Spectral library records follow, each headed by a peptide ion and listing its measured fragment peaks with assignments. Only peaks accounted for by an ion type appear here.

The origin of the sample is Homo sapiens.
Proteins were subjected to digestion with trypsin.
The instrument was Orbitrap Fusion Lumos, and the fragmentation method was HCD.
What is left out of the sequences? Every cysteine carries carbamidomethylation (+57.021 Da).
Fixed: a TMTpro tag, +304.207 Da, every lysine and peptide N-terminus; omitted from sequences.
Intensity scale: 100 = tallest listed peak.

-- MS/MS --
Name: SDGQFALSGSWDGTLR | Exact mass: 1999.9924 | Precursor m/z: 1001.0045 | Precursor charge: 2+
mz | Rel. Int. | assignment
:-: | :-: | :-:
175.119 | 15 | y1
305.214 | 6 | intact tag
392.247 | 8 | b1
446.272 | 100 | y4
507.274 | 32 | b2
692.354 | 14 | b4
839.420 | 9 | b5
891.432 | 6 | y8
892.433 | 6 | y8 isotope
910.459 | 18 | b6
978.462 | 7 | y9
992.498 | 15 | prec-NH3++
1023.543 | 14 | b7
1091.547 | 6 | y10
1162.582 | 8 | y11
1163.586 | 11 | y11 isotope
1309.652 | 6 | y12
1494.732 | 23 | y14
1555.731 | 8 | b12
1556.737 | 14 | b12 isotope
ID confidence: 0.99

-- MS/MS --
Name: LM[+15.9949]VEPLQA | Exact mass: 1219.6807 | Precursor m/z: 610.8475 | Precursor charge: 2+
mz | Rel. Int. | assignment
:-: | :-: | :-:
200.103 | 59 | y2-H2O
201.087 | 38 | y2-NH3
218.113 | 23 | y2
305.214 | 12 | intact tag
339.202 | 33 | PLQ internal
411.224 | 9 | y4-NH3
418.299 | 37 | b1
428.250 | 13 | y4
501.336 | 11 | b2-CH4SO
565.334 | 61 | b2
600.404 | 14 | b3-CH4SO
636.408 | 11 | a3
664.402 | 48 | b3
729.446 | 52 | b4-CH4SO
765.450 | 13 | a4
793.445 | 100 | b4
939.584 | 10 | b6-CH4SO
975.587 | 9 | a6
1003.581 | 11 | b6
ID confidence: 0.99